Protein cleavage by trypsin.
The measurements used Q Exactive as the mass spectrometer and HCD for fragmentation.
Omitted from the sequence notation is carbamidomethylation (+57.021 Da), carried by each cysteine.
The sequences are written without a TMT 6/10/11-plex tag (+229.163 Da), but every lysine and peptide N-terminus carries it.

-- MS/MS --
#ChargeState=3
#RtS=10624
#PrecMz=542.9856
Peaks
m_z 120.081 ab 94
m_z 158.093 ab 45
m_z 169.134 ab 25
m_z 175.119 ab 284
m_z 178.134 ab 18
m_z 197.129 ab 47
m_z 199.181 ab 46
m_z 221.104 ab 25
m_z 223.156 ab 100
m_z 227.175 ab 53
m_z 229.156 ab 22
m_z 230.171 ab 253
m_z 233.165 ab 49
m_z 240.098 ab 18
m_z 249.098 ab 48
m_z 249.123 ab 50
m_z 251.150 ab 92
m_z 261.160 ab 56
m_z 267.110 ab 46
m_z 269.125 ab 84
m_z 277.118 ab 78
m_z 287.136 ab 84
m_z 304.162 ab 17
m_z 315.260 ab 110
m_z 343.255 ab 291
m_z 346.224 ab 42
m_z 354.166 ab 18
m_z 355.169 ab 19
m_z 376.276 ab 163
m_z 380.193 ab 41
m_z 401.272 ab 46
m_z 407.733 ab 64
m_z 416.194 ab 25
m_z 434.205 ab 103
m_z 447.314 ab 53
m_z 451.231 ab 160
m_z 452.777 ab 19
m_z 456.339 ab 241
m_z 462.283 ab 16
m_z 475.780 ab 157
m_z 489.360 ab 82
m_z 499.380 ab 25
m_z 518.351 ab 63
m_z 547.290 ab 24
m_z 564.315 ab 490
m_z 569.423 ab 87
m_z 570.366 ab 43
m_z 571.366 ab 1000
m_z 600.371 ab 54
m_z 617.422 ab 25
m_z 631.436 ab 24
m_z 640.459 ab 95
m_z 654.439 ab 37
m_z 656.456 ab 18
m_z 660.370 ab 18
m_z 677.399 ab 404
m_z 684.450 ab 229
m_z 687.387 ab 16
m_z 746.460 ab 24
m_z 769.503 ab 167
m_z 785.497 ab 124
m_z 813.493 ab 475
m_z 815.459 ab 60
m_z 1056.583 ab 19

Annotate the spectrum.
{"y1 +R": 175.119, "y2 +E": 304.162, "y3 +F": 451.231, "y4 +L": 564.315, "y5 +L": 677.399, "y6^2 +H": 407.733, "y8 +LE": 1056.583, "b1 +L": 343.255, "b2 +I": 456.339, "b3 +D": 571.366, "b4 +L": 684.450, "b5 +E": 813.493, "b6^2 +H": 475.780, "y1-17": 158.093, "y2-17": 287.136, "y3-17": 434.205, "y4-17": 547.290, "y5-17": 660.370, "a1": 315.260, "a4": 656.456, "a5": 785.497, "int(LL-28)": 199.181, "int(HL-28)": 223.156, "int(LL)": 227.175, "int(LF-28)": 233.165, "int(EH-18)": 249.098, "int(FE-28)": 249.123, "int(HL)": 251.150, "int(LF)": 261.160, "int(EH)": 267.110, "int(FE)": 277.118, "int(LEH)": 380.193, "F immonium": 120.081, "tag ion": 230.171}

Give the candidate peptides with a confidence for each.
{"LIDLEHLLFER": "99%"}

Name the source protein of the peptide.
E3 ubiquitin-protein ligase RNF168 (RNF168, Q8IYW5), residues 429 to 439.

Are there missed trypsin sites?
Count: 0.